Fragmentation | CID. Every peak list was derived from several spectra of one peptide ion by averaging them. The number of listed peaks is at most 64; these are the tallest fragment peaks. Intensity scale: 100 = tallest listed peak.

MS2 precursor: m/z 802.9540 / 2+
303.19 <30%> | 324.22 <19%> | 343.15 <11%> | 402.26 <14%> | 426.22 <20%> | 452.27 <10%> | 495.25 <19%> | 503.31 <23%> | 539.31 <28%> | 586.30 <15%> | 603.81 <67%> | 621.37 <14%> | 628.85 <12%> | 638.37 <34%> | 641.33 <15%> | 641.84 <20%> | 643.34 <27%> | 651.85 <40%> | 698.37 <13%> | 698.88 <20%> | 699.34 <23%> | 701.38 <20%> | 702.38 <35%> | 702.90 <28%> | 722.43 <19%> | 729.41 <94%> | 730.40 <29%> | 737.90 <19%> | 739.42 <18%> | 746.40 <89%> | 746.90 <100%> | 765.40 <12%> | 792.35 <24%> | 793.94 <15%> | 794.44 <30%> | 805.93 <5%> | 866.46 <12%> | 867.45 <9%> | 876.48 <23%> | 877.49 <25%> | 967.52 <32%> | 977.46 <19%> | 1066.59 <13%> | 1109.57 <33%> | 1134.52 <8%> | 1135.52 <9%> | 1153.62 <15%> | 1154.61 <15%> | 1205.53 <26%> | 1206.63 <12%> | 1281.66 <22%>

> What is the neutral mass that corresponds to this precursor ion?
Using (m/z − 1.00728) × 2, the mass is 1603.893 Da.

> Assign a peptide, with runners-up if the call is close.
1) IPLQSVTHPETVVGK (confident)

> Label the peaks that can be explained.
y3 = 303.19, b3 = 324.22, y4 = 402.26, internal PLQS = 426.22, b4 = 452.27, y5 = 503.31, b5 = 539.31, b6-NH3 = 621.37, b6 = 638.37, y12(2+) = 641.33, b12-NH3(2+) = 643.34, b12(2+) = 651.85, b13(2+) = 701.38, y7 = 729.41, y14-NH3(2+) = 737.90, b7 = 739.42, y14(2+) = 746.40, y14(2+)+i = 746.90, parent-H2O(2+) = 793.94, parent-NH3(2+) = 794.44, y8 = 866.46, y8+i = 867.45, b8 = 876.48, b8+i = 877.49, y9 = 967.52, y10 = 1066.59, y11 = 1153.62, y11+i = 1154.61, y12 = 1281.66

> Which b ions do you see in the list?
b3, b4, b5, b6, b7, b8, b12 and b13.